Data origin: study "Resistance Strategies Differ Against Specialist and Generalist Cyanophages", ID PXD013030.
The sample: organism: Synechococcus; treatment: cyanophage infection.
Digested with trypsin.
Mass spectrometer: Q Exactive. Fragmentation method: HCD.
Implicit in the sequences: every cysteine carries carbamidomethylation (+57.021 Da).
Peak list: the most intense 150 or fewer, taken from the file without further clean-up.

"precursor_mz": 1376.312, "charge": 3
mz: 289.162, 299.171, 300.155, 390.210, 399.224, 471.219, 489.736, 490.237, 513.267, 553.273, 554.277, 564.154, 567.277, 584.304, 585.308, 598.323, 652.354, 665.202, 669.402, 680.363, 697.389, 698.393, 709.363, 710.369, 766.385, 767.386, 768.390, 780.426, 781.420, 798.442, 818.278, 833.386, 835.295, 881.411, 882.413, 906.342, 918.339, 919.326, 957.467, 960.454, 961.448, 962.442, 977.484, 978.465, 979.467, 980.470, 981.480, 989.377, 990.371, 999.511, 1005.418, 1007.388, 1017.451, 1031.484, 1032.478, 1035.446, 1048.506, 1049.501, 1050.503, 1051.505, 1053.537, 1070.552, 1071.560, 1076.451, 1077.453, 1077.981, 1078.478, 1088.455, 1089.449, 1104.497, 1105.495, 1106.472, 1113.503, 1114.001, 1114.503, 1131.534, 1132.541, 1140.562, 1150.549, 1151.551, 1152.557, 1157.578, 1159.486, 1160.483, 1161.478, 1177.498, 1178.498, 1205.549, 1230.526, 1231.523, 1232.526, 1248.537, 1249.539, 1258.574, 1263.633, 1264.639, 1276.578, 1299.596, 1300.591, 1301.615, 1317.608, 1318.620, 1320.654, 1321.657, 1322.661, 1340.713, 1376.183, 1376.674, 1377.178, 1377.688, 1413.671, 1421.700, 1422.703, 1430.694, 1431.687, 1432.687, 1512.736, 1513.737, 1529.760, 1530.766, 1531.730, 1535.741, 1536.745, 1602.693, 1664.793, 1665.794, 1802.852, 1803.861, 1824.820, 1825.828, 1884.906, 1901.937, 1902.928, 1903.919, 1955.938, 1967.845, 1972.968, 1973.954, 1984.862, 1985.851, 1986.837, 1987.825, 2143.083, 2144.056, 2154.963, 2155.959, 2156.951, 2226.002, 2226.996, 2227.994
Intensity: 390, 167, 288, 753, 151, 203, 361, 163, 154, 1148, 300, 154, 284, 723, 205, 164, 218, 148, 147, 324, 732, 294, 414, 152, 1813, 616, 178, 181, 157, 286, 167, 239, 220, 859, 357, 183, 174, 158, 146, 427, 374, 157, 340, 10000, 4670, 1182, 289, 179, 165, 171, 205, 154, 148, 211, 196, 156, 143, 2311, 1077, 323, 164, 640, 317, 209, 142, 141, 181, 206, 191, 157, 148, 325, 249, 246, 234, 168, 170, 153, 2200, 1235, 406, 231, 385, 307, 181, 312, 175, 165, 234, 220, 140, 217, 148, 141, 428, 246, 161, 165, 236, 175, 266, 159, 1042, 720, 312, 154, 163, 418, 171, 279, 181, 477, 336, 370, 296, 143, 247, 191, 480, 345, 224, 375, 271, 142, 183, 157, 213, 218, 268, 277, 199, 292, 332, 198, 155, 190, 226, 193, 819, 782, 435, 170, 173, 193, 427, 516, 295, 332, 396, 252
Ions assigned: y9+ (978.465), y9+ isotope (979.467), y10+ (1049.501), y11+ (1150.549), y7+ (766.385), y11+ isotope (1151.551), y9+ 2nd isotope (980.470), y4+ (553.273), y10+ isotope (1050.503), y13+ (1320.654), y8+ (881.411), y18+ (1984.862), y18+ isotope (1985.851), y3+ (390.210), b7+ (697.389), b6+ (584.304), y13+ isotope (1321.657), b11+ (1070.552), y7+ isotope (767.386), y20+ isotope (2155.959), b15+ (1529.760), y14+ (1421.700), y12+ (1263.633), y9-H2O+ (960.454), y20+ (2154.963), y6+ (709.363), y11+ 2nd isotope (1152.557), y21+ isotope (2226.996), y2+ (289.162), y15+ (1535.741), b14+ (1430.694), y9++ (489.736), y8+ isotope (882.413), b15+ isotope (1530.766), y14+ isotope (1422.703), b19+ isotope (1902.928), y21+ (2226.002), b7-NH3+ (680.363), y10+ 2nd isotope (1051.505), b11+ isotope (1071.560), y13+ 2nd isotope (1322.661), y4+ isotope (554.277), b14+ isotope (1431.687), y20+ 2nd isotope (2156.951), b7+ isotope (698.393), b19+ (1901.937), y9+ 3rd isotope (981.480), b3+ (300.155), b8+ (798.442), b6-NH3+ (567.277), y17+ isotope (1825.828), y15+ isotope (1536.745), y17+ (1824.820), b13+ (1317.608), y21+ 2nd isotope (2227.994), y21++ (1113.503), b15-NH3+ (1512.736), y12+ isotope (1264.639), y21++ isotope (1114.001), b13-NH3+ (1300.591), y21++ 2nd isotope (1114.503), b12+ (1157.578), b20+ (1972.968), b18+ isotope (1803.861), b18+ (1802.852), y10-H2O+ (1031.484), b6+ isotope (585.308), b19-NH3+ (1884.906), b19+ 2nd isotope (1903.919), y10-H2O+ isotope (1032.478), b15-NH3+ isotope (1513.737), y16+ (1664.793), y20++ isotope (1078.478), b14-NH3+ (1413.671), b8-H2O+ (780.426), y7+ 2nd isotope (768.390), b22+ (2143.083), b10+ (999.511), y11-H2O+ (1132.541), NAI internal (299.171), y9++ isotope (490.237), b13+ isotope (1318.620), y21-H2O++ (1104.497), y16+ isotope (1665.794), b20-NH3+ (1955.938), CCEN internal (564.154), b5+ (513.267), b12-NH3+ (1140.562), y6+ isotope (710.369), b4+ (399.224), b14+ 2nd isotope (1432.687), y20++ (1077.981)
Suggested sequence: LDAVNAITSNASCIVSDAVAGICCENTGLTAPN(+0.98)GGVYTNR
Est. probability: 0.99
PTMs: deamidation on N33
Molecular formula: C169H276N50O64S3
Calculated mass: 4125.9042 Da
Matched intensity: 82%
Bonds covered: 31 of 39
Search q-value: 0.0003
Precursor neutral mass: 4125.914 Da